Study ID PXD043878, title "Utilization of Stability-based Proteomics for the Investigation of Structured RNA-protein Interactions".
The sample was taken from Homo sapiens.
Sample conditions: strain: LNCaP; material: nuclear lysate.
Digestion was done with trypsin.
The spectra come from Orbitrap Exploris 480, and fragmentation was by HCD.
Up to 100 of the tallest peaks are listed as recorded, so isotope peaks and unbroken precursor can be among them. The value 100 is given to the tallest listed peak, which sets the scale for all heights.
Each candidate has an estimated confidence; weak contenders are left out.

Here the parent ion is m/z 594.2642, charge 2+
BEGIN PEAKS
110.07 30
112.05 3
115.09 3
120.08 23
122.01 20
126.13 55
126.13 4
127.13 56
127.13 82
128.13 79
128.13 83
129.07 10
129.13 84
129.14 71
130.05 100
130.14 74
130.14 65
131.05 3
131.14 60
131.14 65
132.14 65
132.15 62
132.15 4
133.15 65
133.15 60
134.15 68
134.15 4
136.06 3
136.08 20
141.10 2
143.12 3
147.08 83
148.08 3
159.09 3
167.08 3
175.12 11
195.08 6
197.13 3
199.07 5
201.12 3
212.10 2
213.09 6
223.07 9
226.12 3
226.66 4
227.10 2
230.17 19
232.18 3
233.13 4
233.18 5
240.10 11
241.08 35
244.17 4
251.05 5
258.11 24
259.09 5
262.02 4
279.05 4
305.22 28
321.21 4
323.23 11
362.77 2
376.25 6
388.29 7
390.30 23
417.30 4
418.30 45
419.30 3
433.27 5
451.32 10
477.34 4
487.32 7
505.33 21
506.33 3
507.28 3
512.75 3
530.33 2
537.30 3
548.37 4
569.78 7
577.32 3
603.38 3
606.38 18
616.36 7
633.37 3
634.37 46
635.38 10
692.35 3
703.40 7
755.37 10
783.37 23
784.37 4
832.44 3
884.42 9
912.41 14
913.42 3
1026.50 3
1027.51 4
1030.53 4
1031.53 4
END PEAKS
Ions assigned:
147.08	y1
418.30	b1
505.33	b2
634.37	b3
783.37	b4
912.41	b5
129.07	y1-H2O
258.11	y2-H2O
259.09	y2-NH3
487.32	b2-H2O
616.36	b3-H2O
390.30	a1
477.34	a2
606.38	a3
755.37	a4
884.42	a5
251.05	int. EC(+45.99)-CO
279.05	int. EC(+45.99)
305.22	intact tag
126.13	reporter ion
126.13	reporter ion
127.13	reporter ion
127.13	reporter ion
128.13	reporter ion
128.13	reporter ion
129.13	reporter ion
129.14	reporter ion
130.14	reporter ion
130.14	reporter ion
131.14	reporter ion
131.14	reporter ion
132.14	reporter ion
132.15	reporter ion
132.15	reporter ion
133.15	reporter ion
133.15	reporter ion
134.15	reporter ion
134.15	reporter ion
148.08	y1 M+1
419.30	b1 M+1
506.33	b2 M+1
635.38	b3 M+1
784.37	b4 M+1
913.42	b5 M+1
Hits:
  (+304.21)-LSEC(+45.99)EEQ (98%)
Formula: C41[13C]7H79N9[15N]2O19S2 | Calculated monoisotopic mass: 1186.5171 Da | Bonds covered: 6 of 6 | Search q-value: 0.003 | Organism: Homo sapiens | Precursor neutral mass: 1186.514 Da | Cleavage: one end was not made by the enzyme | Order taken from the database: none